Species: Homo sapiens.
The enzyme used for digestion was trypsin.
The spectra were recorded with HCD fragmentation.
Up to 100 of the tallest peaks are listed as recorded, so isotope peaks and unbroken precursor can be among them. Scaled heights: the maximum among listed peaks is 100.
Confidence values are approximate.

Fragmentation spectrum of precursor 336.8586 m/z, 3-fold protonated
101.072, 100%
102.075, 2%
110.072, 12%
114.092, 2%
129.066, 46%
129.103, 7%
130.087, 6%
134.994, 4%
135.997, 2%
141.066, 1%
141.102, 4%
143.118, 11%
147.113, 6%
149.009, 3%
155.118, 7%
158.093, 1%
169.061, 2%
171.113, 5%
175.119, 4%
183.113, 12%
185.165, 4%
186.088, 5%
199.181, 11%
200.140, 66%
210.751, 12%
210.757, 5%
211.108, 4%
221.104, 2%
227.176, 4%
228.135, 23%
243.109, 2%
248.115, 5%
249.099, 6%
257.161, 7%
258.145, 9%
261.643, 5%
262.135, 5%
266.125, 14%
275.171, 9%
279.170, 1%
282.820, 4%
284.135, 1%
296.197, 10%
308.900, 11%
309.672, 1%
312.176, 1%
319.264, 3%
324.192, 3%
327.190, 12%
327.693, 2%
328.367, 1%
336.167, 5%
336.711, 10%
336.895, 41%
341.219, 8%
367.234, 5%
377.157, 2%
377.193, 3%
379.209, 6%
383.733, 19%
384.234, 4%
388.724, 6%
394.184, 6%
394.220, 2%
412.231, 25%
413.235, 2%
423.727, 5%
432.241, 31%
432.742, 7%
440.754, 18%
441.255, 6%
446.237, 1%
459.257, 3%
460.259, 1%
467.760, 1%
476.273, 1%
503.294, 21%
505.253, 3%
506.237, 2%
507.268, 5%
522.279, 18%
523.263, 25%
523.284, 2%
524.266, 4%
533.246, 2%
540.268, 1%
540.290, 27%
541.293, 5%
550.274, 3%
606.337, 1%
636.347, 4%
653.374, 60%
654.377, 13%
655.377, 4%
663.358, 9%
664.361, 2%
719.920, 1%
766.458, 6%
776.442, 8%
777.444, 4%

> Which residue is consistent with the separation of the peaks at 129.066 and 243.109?
Gap: 114.043 | Match: asparagine (N) | Residue mass: 114.043

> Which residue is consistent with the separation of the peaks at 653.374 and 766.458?
The peaks are 113.084 apart, matching leucine or isoleucine (L/I) with residue mass 113.084.

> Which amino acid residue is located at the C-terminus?
K, lysine.

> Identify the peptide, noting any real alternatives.
GANLIQHQK, 99%

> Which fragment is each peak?
101.072 [a2] | 102.075 [a2 isotope] | 110.072 [immonium H] | 129.066 [b2] | 129.103 [y1-H2O] | 130.087 [y1-NH3] | 147.113 [y1] | 158.093 [int(AN-CO)] | 186.088 [int(AN)] | 199.181 [int(LI-CO)] | 200.140 [int(NL-CO)] | 227.176 [int(LI)] | 228.135 [int(NL)] | 243.109 [b3] | 257.161 [y2-H2O] | 258.145 [y2-NH3] | 262.135 [y4-NH3^2+] | 266.125 [int(QH)] | 275.171 [y2] | 327.190 [y5^2+] | 327.693 [y5^2+ isotope] | 341.219 [int(NLI)] | 379.209 [int(IQH)] | 383.733 [y6^2+] | 384.234 [y6^2+ isotope] | 394.184 [int(QHQ)] | 394.220 [y3-H2O] | 412.231 [y3] | 413.235 [y3 isotope] | 432.241 [y7-NH3^2+] | 432.742 [y7-NH3^2+ isotope] | 440.754 [y7^2+] | 441.255 [y7^2+ isotope] | 467.760 [y8-NH3^2+] | 476.273 [y8^2+] | 507.268 [int(IQHQ)] | 522.279 [y4-H2O] | 523.263 [y4-NH3] | 523.284 [y4-H2O isotope] | 524.266 [y4-NH3 isotope] | 540.290 [y4] | 541.293 [y4 isotope] | 636.347 [y5-NH3] | 653.374 [y5] | 654.377 [y5 isotope] | 655.377 [y5 2nd isotope] | 766.458 [y6]

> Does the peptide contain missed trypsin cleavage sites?
Missed sites: 0.

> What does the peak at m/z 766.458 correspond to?
The peak at m/z 766.458 belongs to y6, i.e. the last 6 residues (LIQHQK), charge 1+.